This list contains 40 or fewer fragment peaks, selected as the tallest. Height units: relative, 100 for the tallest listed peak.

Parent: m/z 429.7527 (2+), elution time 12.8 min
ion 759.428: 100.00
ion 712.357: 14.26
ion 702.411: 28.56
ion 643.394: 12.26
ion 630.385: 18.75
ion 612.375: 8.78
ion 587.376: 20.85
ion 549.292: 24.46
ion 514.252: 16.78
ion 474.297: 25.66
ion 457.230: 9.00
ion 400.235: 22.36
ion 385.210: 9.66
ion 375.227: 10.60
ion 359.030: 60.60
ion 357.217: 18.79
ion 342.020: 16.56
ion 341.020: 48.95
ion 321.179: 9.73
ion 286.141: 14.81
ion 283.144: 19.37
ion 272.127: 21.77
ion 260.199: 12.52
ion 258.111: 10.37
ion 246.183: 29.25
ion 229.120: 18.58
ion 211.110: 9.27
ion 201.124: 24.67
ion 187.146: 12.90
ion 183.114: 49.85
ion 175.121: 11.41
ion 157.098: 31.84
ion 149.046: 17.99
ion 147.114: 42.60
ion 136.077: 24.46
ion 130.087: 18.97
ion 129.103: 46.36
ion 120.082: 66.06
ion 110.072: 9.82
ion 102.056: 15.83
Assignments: 102.056: immonium E, 129.103: a2, 130.087: y1-NH3, 147.114: y1, 157.098: b2, 201.124: int(DL-CO), 229.120: int(DL), 246.183: y2, 272.127: b3, 286.141: int(GDL), 357.217: y3-H2O, 375.227: y3, 385.210: b4, 457.230: int(DLVE), 474.297: y4, 587.376: y5, 702.411: y6, 759.428: y7
Possible peptides: {"VGDLVEVK": 0.50, "VGDIVEVK": 0.50}
Leucine and isoleucine cannot be told apart here.
Neutral mass: 857.491 Da

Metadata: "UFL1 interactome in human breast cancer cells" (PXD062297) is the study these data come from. The biological material was derived from Homo sapiens. Experimental condition: strain: MDA-MB-231; material: cells; genotype: stable expression of Flag-UFL1; treatment: MG132; anti-Flag pull-down of Flag-UFL1; time: 6 h MG132; extract: anti-Flag immunoprecipitate, in-gel tryptic digest. Proteolysis: trypsin. Instrument: Q Exactive, HCD.